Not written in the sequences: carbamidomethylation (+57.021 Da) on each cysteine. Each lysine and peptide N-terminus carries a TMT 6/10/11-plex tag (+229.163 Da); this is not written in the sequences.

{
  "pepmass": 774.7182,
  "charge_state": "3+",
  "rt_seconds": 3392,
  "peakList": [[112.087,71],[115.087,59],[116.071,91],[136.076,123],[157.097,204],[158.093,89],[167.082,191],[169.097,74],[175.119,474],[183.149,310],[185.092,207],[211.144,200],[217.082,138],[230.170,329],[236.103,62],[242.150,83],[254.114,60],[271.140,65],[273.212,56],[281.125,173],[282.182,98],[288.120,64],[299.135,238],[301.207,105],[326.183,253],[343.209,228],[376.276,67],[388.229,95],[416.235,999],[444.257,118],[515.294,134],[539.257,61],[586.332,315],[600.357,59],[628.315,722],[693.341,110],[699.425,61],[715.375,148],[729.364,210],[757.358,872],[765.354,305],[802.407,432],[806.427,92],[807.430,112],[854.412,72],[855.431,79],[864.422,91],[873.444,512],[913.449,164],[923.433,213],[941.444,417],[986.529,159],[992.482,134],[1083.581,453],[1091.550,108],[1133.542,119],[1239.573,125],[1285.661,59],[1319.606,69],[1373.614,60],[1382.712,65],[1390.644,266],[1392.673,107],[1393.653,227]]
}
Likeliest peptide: ADPDEPSPSNPLASEAATPAR (99%)
Modifications: only the fixed ones; Theoretical neutral mass: 2321.1338 Da; Precursor error: -0.5 ppm; Bond coverage: 16 of 20; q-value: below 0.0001; From protein: Aspartyl-tRNA synthetase, mitochondrial, isoform D (AspRS-m, M9PDL2); Organism: Drosophila melanogaster
Peak annotations: 175.119 is y1 | 343.209 is y3 | 444.257 is y4 | 515.294 is y5 | 586.332 is y6 | 715.375 is y7 | 802.407 is y8 | 873.444 is y9 | 986.529 is y10 | 1083.581 is y11 | 301.207 is b1 | 416.235 is b2 | 628.315 is b4 | 757.358 is b5 | 854.412 is b6 | 941.444 is b7 | 1239.573 is b10 | 158.093 is y1-NH3 | 326.183 is y3-NH3 | 855.431 is y9-H2O | 923.433 is b7-H2O | 1319.606 is b11-NH3 | 273.212 is a1 | 729.364 is a5 | 913.449 is a7 | 157.097 is PS-CO internal | 167.082 is PS-H2O internal | 169.097 is PA internal | 183.149 is PL-CO internal | 185.092 is PS internal | 211.144 is PL internal | 217.082 is SE internal | 281.125 is PSN-H2O internal | 282.182 is PLA internal | 288.120 is ASE internal | 299.135 is PSN internal | 112.087 is imm. R-NH3 | 230.170 is tag ion

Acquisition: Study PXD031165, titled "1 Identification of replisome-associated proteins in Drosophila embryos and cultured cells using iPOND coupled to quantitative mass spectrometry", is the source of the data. The biological material was derived from Drosophila melanogaster. Sample conditions: extract: iPOND streptavidin pull-down of EdU-labelled nascent chromatin; multiplexed conditions: EdU pulse and thymidine chase replicates. Digestion: trypsin. Note that fragmentation was by HCD.